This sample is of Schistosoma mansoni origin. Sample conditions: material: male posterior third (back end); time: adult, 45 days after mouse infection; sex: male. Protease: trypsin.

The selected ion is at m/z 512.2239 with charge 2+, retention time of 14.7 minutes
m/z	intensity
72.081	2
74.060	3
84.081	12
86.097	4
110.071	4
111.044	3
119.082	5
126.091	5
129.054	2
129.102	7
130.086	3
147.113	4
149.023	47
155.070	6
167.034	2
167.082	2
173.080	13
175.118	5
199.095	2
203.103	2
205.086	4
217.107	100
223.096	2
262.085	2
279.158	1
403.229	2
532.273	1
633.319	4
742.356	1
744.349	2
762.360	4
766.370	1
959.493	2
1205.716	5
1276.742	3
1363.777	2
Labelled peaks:
Imm-V 72.081
a1 74.060
y1 175.118
b2 262.085
y3 403.229
y4 532.273
y5 633.319
y6-18 744.349
y6 762.360
Assignment: TC(cam)ETEVER (90%)
Calculated monoisotopic mass: 1022.4339 Da
Precursor mass error: -0.6 ppm
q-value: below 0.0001
Source protein: ATP synthase subunit b (G4VJX8)
Protein's organism: Schistosoma mansoni
Neutral mass: 1022.433 Da
Order not fixed by the main ion series: T1-C2, V6-E7